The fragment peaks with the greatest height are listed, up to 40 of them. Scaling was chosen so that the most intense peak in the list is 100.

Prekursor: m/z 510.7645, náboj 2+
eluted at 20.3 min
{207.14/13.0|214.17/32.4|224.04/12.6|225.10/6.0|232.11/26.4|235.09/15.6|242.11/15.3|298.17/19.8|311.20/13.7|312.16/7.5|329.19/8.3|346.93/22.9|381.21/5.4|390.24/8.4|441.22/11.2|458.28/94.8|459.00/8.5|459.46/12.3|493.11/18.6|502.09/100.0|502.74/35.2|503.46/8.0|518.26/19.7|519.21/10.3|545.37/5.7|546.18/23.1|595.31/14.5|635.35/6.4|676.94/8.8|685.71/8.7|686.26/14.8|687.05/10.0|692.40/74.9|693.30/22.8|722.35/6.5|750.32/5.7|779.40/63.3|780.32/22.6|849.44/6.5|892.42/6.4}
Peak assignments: y2 +GR at 232.11, y4 +PE at 458.28, y5 +H at 595.31, y5(2+) at 298.17, y6 +P at 692.40, y6(2+) at 346.93, y7 +S at 779.40, y7(2+) at 390.24, y8 +L at 892.42, b2 +QL at 242.11, b3 +S at 329.19, y4-NH3 at 441.22, y7-H2O(2+) at 381.21, b3-H2O at 311.20, b5-H2O at 545.37, a2 or y2-H2O at 214.17, p-H2O(2+) at 502.09, p-NH3(2+) at 502.74, y6+i at 693.30, y7+i at 780.32
What it could be:
1. QLSPHPEGR | 0.99
Formula: C43H69N15O14 | Calculated monoisotopic mass: 1019.5148 Da | Precursor mass error: -0.4 ppm | Explained intensity: 73% | Bonds covered: 6 of 8 | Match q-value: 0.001 | Peptide ends: one end was not made by the enzyme | Residues whose order the peaks leave open: P6-E7, G8-R9

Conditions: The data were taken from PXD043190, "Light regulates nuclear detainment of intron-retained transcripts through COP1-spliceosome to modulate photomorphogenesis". organism=Arabidopsis thaliana. The sample: genotype: DCS6 overexpression (YFP tag); treatment: immunoprecipitation bait DCS6 (YFP tag). Peptides were generated by digestion with trypsin. Measured on Orbitrap Fusion (HCD). Fragment tolerance: 0.5 m/z.